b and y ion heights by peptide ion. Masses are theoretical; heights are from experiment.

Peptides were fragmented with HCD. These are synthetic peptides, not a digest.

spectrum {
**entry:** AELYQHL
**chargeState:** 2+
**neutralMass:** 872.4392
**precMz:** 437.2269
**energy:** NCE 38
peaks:
[132.102 10] (y1)
[201.087 46] (b2)
[269.161 100] (y2)
[280.645 1] (y4++)
[314.171 2] (b3)
[397.219 7] (y3)
[560.283 15] (y4)
[673.367 8] (y5)
}

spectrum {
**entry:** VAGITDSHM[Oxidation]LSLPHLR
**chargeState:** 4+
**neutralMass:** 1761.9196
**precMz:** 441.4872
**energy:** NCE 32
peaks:
[171.113 39] (b2)
[175.119 17] (y1)
[213.135 4] (y3++)
[228.134 7] (b3)
[261.661 27] (y4++)
[288.203 9] (y2)
[318.203 1] (y5++)
[402.885 2] (y10+++)
[425.262 15] (y3)
[441.228 2] (y11+++)
[474.910 4] (y12+++)
[491.779 2] (y8++)
[522.315 100] (y4)
[560.308 11] (y9++)
[603.824 12] (y10++)
[635.399 14] (y5)
[661.338 8] (y11++)
[711.862 35] (y12++)
[722.431 30] (y6)
[768.404 2] (y13++)
[796.914 4] (y14++)
[835.515 26] (y7)
[982.550 10] (y8)
}

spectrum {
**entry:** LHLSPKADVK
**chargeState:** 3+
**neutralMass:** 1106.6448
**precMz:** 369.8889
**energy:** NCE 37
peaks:
[147.113 62] (y1)
[246.181 57] (y2)
[251.150 100] (b2)
[329.200 4] (y6++)
[361.208 8] (y3)
[364.234 18] (b3)
[372.716 1] (y7++)
[432.245 17] (y4)
[451.266 8] (b4)
[560.340 7] (y5)
[657.393 8] (y6)
[744.425 4] (y7)
}

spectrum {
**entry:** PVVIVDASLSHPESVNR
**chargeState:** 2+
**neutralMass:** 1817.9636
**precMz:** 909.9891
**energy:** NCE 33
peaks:
[175.119 5] (y1)
[197.128 68] (b2)
[289.162 4] (y2)
[296.197 100] (b3)
[409.281 41] (b4)
[475.262 14] (y4)
[508.349 9] (b5)
[563.286 1] (y10++)
[598.805 5] (y11++)
[604.305 3] (y5)
[623.376 9] (b6)
[656.318 5] (y12++)
[694.413 4] (b7)
[701.358 64] (y6)
[705.852 8] (y13++)
[762.394 11] (y14++)
[781.445 4] (b8)
[811.928 13] (y15++)
[838.417 27] (y7)
[861.463 1] (y16++)
[925.449 38] (y8)
[981.562 2] (b10)
[1038.533 19] (y9)
[1118.620 4] (b11)
[1125.565 34] (y10)
[1196.602 35] (y11)
[1311.629 54] (y12)
[1410.697 43] (y13)
[1523.781 16] (y14)
[1622.850 5] (y15)
}

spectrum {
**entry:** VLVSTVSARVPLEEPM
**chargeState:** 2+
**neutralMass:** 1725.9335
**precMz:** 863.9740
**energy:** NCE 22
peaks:
[150.058 6] (y1)
[213.160 11] (b2)
[247.111 100] (y2)
[312.228 6] (b3)
[376.154 12] (y3)
[399.260 2] (b4)
[500.308 4] (b5)
[505.196 2] (y4)
[599.376 4] (b6)
[676.401 3] (b13++)
[686.408 1] (b7)
[708.364 1] (y13++)
[715.333 41] (y6)
[740.922 11] (b14++)
[757.898 3] (y14++)
[789.448 2] (b15++)
[814.401 8] (y7)
[913.547 12] (b9)
[970.503 5] (y8)
[1012.615 48] (b10)
[1041.540 6] (y9)
[1128.572 17] (y10)
[1222.752 7] (b12)
[1227.640 6] (y11)
[1328.688 3] (y12)
[1351.794 16] (b13)
[1415.720 6] (y13)
[1480.837 44] (b14)
[1514.788 2] (y14)
}

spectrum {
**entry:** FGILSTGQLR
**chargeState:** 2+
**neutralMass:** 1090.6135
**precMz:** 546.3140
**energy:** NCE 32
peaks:
[175.119 10] (y1)
[205.097 21] (b2)
[288.203 4] (y2)
[318.181 35] (b3)
[416.262 2] (y3)
[431.265 2] (b4)
[473.283 15] (y4)
[574.331 26] (y5)
[661.363 100] (y6)
[774.447 75] (y7)
[887.531 6] (y8)
[944.552 12] (y9)
}

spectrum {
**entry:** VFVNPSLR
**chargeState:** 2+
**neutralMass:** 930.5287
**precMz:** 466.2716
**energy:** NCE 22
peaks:
[175.119 1] (y1)
[247.144 65] (b2)
[293.669 1] (y5++)
[343.203 9] (y6++)
[346.213 12] (b3)
[416.737 10] (y7++)
[460.255 6] (b4)
[472.288 42] (y4)
[586.331 50] (y5)
[685.399 100] (y6)
[832.468 14] (y7)
}

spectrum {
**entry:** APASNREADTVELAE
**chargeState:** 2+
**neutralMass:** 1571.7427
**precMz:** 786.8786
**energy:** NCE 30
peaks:
[148.060 12] (y1)
[169.097 5] (b2)
[219.098 29] (y2)
[240.134 4] (b3)
[332.182 10] (y3)
[456.712 4] (b9++)
[507.236 23] (b10++)
[556.770 14] (b11++)
[621.291 100] (b12++)
[677.833 21] (b13++)
[726.353 6] (b7)
[797.390 4] (b8)
[912.417 11] (b9)
[1013.465 14] (b10)
[1112.533 20] (b11)
[1241.576 49] (b12)
[1354.660 9] (b13)
}

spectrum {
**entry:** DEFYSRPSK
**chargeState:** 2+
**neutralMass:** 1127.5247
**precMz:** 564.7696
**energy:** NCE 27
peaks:
[147.113 5] (y1)
[234.145 2] (y2)
[245.077 97] (b2)
[331.198 18] (y3)
[369.201 4] (y6++)
[392.145 33] (b3)
[442.735 100] (y7++)
[487.299 9] (y4)
[507.256 33] (y8++)
[555.209 3] (b4)
[574.331 63] (y5)
[737.394 71] (y6)
[798.342 11] (b6)
[884.462 49] (y7)
[982.427 4] (b8)
}

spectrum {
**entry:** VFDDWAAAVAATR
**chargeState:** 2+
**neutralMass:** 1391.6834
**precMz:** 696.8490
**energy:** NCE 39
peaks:
[175.119 40] (y1)
[247.144 31] (b2)
[276.167 10] (y2)
[347.204 15] (y3)
[362.171 14] (b3)
[418.241 35] (y4)
[477.198 10] (b4)
[517.309 28] (y5)
[588.346 47] (y6)
[659.383 89] (y7)
[663.277 2] (b5)
[730.421 100] (y8)
[734.314 2] (b6)
[916.500 42] (y9)
[1031.527 22] (y10)
[1146.554 40] (y11)
[1293.622 7] (y12)
}

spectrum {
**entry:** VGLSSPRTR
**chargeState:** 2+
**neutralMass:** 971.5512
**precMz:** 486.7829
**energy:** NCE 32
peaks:
[157.097 26] (b2)
[175.119 49] (y1)
[265.164 15] (y4++)
[270.181 19] (b3)
[276.167 12] (y2)
[308.680 16] (y5++)
[352.196 24] (y6++)
[357.213 6] (b4)
[399.727 2] (b8++)
[408.738 40] (y7++)
[437.249 100] (y8++)
[444.245 4] (b5)
[529.320 24] (y4)
[616.353 17] (y5)
[697.399 7] (b7)
[703.385 38] (y6)
[798.447 14] (b8)
[816.469 30] (y7)
[873.490 22] (y8)
}

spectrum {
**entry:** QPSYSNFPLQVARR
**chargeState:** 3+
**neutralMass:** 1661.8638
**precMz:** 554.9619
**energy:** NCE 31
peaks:
[166.114 2] (y2++)
[175.119 8] (y1)
[315.196 1] (y5++)
[402.257 1] (y3)
[420.264 17] (y7++)
[493.798 15] (y8++)
[501.326 2] (y4)
[550.820 32] (y9++)
[594.336 100] (y10++)
[629.384 2] (y5)
[675.867 15] (y11++)
[719.383 63] (y12++)
[744.883 2] (b13++)
[767.910 3] (y13++)
[839.521 1] (y7)
}

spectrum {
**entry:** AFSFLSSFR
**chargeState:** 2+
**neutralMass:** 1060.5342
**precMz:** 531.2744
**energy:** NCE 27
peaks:
[175.119 3] (y1)
[219.113 46] (b2)
[305.171 2] (y5++)
[306.145 17] (b3)
[322.187 2] (y2)
[378.706 2] (y6++)
[409.219 12] (y3)
[422.222 2] (y7++)
[453.213 2] (b4)
[495.756 3] (y8++)
[496.251 62] (y4)
[566.297 2] (b5)
[609.336 53] (y5)
[756.404 29] (y6)
[843.436 100] (y7)
[990.504 1] (y8)
}